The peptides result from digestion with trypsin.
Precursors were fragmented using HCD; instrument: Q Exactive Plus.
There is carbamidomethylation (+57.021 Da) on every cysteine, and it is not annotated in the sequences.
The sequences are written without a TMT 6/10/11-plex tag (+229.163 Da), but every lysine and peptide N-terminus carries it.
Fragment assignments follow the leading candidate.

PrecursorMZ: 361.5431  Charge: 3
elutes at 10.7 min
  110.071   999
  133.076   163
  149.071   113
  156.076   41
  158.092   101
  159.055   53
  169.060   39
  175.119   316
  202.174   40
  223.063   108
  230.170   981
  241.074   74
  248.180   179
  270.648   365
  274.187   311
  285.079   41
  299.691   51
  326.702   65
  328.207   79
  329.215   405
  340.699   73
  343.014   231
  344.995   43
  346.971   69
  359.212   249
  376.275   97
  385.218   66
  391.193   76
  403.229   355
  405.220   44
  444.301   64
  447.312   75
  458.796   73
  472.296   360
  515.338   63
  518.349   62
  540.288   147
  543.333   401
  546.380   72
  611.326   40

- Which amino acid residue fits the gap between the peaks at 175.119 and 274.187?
  Subtraction gives 99.068, which matches the residue mass of valine (V) (99.068).

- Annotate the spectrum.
  y1 +R = 175.119; y2 +V = 274.187; y3 +E = 403.229; y4 +H = 540.288; y4^2+ = 270.648; y5 +A = 611.326; b1 +E = 359.212; b2 +L = 472.296; b3 +A = 543.333; b4^2+ +H = 340.699; b5^2+ +E = 405.220; y1-17 = 158.092; y3-18 = 385.218; a2 = 444.301; a3 = 515.338; imm. H = 110.071; whole tag = 230.170

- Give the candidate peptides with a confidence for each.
  ELAHEVR
Confidence: 99%

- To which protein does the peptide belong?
  histidine kinase (prsK, A0A6P1ZAJ3), residues 549 to 555.

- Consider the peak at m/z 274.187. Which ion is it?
  Ion y2 is the peak at m/z 274.187: the last 2 residues (VR), charge 1+.

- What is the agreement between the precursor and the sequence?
  Calculated m/z 361.5434 implies an error of -0.8 ppm.